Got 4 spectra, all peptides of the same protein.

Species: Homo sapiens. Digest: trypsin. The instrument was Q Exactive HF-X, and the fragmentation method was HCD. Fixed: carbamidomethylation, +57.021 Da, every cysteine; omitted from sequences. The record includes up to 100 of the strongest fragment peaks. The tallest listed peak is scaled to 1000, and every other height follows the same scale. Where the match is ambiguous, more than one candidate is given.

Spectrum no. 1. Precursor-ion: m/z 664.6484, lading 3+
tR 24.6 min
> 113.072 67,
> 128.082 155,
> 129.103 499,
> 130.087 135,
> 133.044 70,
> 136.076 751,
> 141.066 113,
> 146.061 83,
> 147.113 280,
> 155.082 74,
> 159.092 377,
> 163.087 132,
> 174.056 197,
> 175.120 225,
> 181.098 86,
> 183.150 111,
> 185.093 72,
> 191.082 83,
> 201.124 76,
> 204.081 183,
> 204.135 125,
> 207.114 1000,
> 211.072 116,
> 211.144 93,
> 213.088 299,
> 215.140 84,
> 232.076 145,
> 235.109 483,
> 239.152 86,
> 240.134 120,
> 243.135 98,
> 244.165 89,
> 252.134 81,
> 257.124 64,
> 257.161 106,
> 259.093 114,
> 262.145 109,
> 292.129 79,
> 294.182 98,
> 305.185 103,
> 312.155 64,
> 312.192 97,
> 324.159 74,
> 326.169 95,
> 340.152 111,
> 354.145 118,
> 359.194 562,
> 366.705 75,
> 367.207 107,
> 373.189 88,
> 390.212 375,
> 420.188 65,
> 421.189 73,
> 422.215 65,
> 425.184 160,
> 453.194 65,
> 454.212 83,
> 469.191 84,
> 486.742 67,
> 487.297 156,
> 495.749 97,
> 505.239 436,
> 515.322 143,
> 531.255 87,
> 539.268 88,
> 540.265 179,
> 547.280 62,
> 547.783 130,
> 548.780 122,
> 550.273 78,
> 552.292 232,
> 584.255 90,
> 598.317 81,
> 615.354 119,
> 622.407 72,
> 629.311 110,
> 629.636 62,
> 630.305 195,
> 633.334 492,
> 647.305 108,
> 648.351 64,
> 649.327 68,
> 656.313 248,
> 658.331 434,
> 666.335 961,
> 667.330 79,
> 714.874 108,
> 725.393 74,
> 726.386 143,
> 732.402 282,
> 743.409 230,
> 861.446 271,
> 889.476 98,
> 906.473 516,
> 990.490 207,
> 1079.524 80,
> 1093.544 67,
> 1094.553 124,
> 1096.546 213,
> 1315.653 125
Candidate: CAMNSLPDIEEVKDQSR
Confidence: 0.99
Lower-ranked matches: none
Fragment assignments: 633.334 [y5+], 505.239 [y4+], 658.331 [y11++], 390.212 [y3+], 732.402 [y6+], 861.446 [y7+], 552.292 [y9++], 175.120 [y1+], 990.490 [y8+], 204.081 [a2+], 232.076 [b2+], 1315.653 [y11+], 714.874 [y12++], 495.749 [y8++], 584.255 [PDIEE internal], 373.189 [y3-NH3+], 366.705 [y6++], 133.044 [a1+], 649.327 [y11-H2O++], 486.742 [y8-H2O++]

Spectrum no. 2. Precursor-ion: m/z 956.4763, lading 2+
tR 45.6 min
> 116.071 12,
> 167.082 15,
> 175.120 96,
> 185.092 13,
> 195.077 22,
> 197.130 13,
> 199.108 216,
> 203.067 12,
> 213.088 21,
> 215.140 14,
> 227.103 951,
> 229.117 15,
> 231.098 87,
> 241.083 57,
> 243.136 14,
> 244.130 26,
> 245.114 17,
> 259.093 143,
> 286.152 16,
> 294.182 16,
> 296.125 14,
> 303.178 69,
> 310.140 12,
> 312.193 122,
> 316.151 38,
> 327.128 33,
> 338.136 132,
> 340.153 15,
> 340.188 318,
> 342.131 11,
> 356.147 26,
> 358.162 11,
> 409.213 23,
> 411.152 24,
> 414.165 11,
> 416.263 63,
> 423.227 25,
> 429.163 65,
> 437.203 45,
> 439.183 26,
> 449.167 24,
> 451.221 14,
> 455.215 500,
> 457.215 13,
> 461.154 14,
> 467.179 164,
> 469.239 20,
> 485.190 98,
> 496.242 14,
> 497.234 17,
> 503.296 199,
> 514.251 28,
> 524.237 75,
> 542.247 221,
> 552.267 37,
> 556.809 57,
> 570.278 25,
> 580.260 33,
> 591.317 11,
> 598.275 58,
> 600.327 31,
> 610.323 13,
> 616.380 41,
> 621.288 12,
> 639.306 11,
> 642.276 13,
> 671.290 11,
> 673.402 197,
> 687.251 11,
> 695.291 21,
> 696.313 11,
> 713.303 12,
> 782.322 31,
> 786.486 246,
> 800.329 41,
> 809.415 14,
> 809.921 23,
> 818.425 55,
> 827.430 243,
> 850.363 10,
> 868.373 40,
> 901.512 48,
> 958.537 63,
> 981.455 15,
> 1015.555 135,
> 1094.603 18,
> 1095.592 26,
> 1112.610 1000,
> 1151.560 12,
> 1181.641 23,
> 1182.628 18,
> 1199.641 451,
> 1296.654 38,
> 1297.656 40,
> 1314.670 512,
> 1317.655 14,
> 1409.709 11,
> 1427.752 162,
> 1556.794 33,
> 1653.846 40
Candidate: EEPEIDSPGGDIGLSLQR
Confidence: 0.99
Lower-ranked matches: none
Fragment assignments: 1112.610 [y11+], 227.103 [EP internal], 1314.670 [y13+], 455.215 [PEID internal], 1199.641 [y12+], 340.188 [PEI internal], 786.486 [y7+], 827.430 [y16++], 542.247 [PEIDS internal], 199.108 [EP-CO internal], 503.296 [y4+], 673.402 [y6+], 467.179 [b4-H2O+], 1427.752 [y14+], 259.093 [b2+], 1015.555 [y10+], 338.136 [b3-H2O+], 485.190 [b4+], 175.120 [y1+], 231.098 [a2+], 303.178 [y2+], 416.263 [y3+], 958.537 [y9+], 598.275 [b5+], 556.809 [y11++], 241.083 [b2-H2O+], 818.425 [y16-H2O++], 901.512 [y8+], 800.329 [b7+], 616.380 [y5+], 1297.656 [y13-H2O+ M+1], 1653.846 [y16+], 1296.654 [y13-H2O+], 316.151 [IDS internal], 1556.794 [y15+], 580.260 [b5-H2O+], 600.327 [y12++], 782.322 [b7-H2O+], 356.147 [b3+], 1095.592 [y11-NH3+], 570.278 [a5+], 1181.641 [y12-H2O+], 695.291 [b6-H2O+], 1094.603 [y11-H2O+], 497.234 [PGGDIG internal], 286.152 [y2-NH3+], 340.153 [EID-H2O internal], 167.082 [SP-H2O internal], 243.136 [EI internal], 215.140 [EI-CO internal], 185.092 [SP internal], 713.303 [b6+], 203.067 [DS internal], 358.162 [EID internal], 591.317 [y12-H2O++]

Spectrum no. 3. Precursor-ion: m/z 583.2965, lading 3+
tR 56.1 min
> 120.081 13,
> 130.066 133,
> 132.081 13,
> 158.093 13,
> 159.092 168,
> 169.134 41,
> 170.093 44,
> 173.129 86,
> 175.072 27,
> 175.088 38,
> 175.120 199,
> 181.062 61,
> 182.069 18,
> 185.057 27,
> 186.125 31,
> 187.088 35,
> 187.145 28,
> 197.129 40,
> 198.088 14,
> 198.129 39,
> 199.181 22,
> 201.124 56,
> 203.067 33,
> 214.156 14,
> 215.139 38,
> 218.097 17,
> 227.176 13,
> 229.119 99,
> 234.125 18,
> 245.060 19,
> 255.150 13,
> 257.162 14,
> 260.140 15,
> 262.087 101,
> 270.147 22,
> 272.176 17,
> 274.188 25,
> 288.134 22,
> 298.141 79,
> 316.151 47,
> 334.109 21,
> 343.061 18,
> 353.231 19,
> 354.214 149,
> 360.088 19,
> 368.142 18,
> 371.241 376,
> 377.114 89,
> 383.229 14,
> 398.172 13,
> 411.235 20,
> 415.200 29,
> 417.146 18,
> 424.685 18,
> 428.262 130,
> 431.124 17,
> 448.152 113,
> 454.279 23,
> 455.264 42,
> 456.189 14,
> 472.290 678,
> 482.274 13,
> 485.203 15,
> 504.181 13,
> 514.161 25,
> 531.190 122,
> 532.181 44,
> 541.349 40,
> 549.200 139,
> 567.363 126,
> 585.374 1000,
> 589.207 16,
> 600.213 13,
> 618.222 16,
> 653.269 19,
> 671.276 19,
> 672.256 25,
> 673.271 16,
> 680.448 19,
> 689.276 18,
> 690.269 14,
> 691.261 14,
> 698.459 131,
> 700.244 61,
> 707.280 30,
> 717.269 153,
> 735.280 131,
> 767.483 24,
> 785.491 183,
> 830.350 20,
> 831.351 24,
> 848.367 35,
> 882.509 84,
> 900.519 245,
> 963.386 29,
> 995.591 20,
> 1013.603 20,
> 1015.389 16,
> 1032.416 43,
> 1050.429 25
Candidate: NM[Oxidation]DATWLDSLLTPVR
Confidence: 0.99
Lower-ranked matches: none
Fragment assignments: 585.374 [y5+], 472.290 [y4+], 371.241 [y3+], 900.519 [y8+], 175.120 [y1+], 785.491 [y7+], 159.092 [imm(W)], 717.269 [b6-H2O+], 354.214 [y3-NH3+], 549.200 [b5+], 698.459 [y6+], 735.280 [b6+], 567.363 [y5-H2O+], 531.190 [b5-H2O+], 448.152 [b4+], 262.087 [b2+], 229.119 [LD internal], 377.114 [b3+], 173.129 [SL-CO internal], 882.509 [y8-H2O+], 298.141 [LDS-H2O internal], 201.124 [SL internal], 316.151 [LDS internal], 1032.416 [b9-H2O+], 455.264 [y4-NH3+], 169.134 [PV-CO internal], 197.129 [PV internal], 215.139 [LT internal], 848.367 [b7+], 203.067 [DS internal], 186.125 [y3++], 707.280 [a6+], 415.200 [WLD internal], 963.386 [b8+], 187.145 [LT-CO internal], 175.072 [DS-CO internal], 185.057 [DS-H2O internal], 274.188 [y2+], 1050.429 [b9+], 767.483 [y7-H2O+], 454.279 [y4-H2O+], 199.181 [LL-CO internal], 288.134 [TW internal], 334.109 [M[Oxidation]DA internal], 1013.603 [y9+], 995.591 [y9-H2O+], 830.350 [b7-H2O+], 680.448 [y6-H2O+], 360.088 [b3-NH3+], 245.060 [b2-NH3+], 353.231 [y3-H2O+], 431.124 [b4-NH3+], 485.203 [b5-CH4SO+], 260.140 [TW-CO internal], 257.162 [y2-NH3+], 198.088 [b2-CH4SO+], 227.176 [LL internal], 158.093 [y1-NH3+]

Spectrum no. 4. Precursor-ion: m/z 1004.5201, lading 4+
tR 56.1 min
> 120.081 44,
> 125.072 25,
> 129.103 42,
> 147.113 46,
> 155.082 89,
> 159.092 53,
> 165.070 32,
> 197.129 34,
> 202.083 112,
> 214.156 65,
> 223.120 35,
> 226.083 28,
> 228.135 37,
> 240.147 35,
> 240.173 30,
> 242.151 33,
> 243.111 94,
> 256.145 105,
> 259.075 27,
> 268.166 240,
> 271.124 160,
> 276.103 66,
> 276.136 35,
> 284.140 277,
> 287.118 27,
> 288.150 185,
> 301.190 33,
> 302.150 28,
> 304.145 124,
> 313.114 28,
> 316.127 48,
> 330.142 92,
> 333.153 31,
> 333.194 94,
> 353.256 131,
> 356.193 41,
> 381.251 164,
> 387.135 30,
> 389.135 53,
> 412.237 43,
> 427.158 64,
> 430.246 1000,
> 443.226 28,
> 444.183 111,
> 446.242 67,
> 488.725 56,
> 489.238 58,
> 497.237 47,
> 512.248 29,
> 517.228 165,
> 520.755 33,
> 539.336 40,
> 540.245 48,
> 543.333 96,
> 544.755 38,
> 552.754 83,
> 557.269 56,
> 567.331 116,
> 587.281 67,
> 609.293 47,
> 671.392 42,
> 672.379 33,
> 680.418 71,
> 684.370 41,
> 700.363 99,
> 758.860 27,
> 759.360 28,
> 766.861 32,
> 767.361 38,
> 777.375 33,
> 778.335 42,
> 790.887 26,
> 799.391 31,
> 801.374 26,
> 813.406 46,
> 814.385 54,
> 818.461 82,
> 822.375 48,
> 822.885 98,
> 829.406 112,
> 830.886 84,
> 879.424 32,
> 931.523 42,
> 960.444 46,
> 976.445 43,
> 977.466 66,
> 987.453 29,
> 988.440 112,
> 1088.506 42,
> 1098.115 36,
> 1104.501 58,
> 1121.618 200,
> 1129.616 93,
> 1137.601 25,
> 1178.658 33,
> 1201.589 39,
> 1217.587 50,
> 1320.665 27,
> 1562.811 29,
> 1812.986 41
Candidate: M[Oxidation]RPWLEM[Oxidation]QINSNQIPGLIWINKEEMIFQIPWK
Confidence: 0.90
Lower-ranked matches: MRPW[Oxidation]LEM[Oxidation]QINSNQIPGLIWINKEEMIFQIPWK (0.05)
Localization is not certain.
Fragment assignments, taking the likeliest candidate: 430.246 [y3+], 268.166 [IPG internal], 1121.618 [y18++], 381.251 [IPGL internal], 304.145 [b2+], 567.331 [PGLIW internal], 829.406 [b6+], 444.183 [NSNQ internal], 700.363 [b5+], 543.333 [y4+], 333.194 [y2+], 330.142 [SNQ internal], 830.886 [b13++], 552.754 [b8++], 818.461 [y6+], 680.418 [PGLIWI internal], 587.281 [b4+], 1104.501 [b8+], 488.725 [b7++], 159.092 [imm(W)], 1217.587 [b9+], 822.375 [b13-NH3++], 316.127 [NSN internal], 609.293 [b9++], 147.113 [y1+], 120.081 [imm(F)], 976.445 [b7+], 412.237 [y3-H2O+], 671.392 [y5+], 129.103 [y1-H2O+], 356.193 [QIN internal], 767.361 [b12++ M+1], 240.147 [b2-CH4SO+], 766.861 [b12++], 1562.811 [y12+], 443.226 [QINS internal], 287.118 [b2-NH3+], 1320.665 [y10+]

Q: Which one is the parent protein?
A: Interferon regulatory factor 1 (IRF1, P10914).

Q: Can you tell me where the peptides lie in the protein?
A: MRPWLEMQINSNQIPGLIWINKEEMIFQIPWK (8-39), CAMNSLPDIEEVKDQSR (83-99), EEPEIDSPGGDIGLSLQR (276-293), NMDATWLDSLLTPVR (300-314).

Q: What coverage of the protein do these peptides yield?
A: 25% (82 of 325 residues).